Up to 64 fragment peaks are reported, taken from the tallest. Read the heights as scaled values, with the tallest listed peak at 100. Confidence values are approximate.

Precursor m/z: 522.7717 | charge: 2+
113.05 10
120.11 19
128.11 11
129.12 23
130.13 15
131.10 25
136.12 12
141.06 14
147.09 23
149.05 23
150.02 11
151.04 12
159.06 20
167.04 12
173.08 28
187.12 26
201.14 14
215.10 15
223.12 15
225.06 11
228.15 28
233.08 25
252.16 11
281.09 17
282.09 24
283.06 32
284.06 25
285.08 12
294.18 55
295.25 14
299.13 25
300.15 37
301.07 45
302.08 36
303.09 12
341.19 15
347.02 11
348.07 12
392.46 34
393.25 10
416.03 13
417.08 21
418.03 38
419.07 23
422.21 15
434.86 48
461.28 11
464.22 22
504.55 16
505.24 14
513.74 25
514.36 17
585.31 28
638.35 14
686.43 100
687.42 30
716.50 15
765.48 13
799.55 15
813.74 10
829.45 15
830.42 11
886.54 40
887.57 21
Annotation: 147.09 = y1, 294.18 = y2, 422.21 = y3, 585.31 = y4, 686.43 = y5, 799.55 = y6, 886.54 = y7, 159.06 = b2, 129.12 = y1-H2O, 141.06 = b2-H2O, 228.15 = b3-H2O, 341.19 = b4-H2O, 131.10 = a2, 513.74 = prec-H2O++, 120.11 = Imm-F, 136.12 = Imm-Y, 687.42 = y5 iso1, 887.57 = y7 iso1
Candidate sequences:
- GTSITYQFK	very high
Modified residues: none
Mass error: +0.1 ppm
Share of listed intensity explained: 36%
Bonds covered: 7 of 8
From protein: Ig-like, group 2 (Ccel_3406, B8I1Q9)
Position in protein: 941-949
Organism: Ruminiclostridium cellulolyticum
Residues the ladder does not order: G1-T2

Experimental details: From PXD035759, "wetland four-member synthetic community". Experimental condition: organism: Ruminiclostridium cellulolyticum + Desulfovibrio vulgaris + Methanospirillum hungatei + Methanosaeta concilii; strain: H10 + Hildenborough + JF-1 + GP6; material: cells (quad-culture cell pellet); medium: modified VM medium with 10 g/L cellulose. Peptides were generated by digestion with trypsin. Fragment spectra were generated by HCD and measured on LTQ Orbitrap Elite. MS2 resolution: low (0.5 m/z tolerance).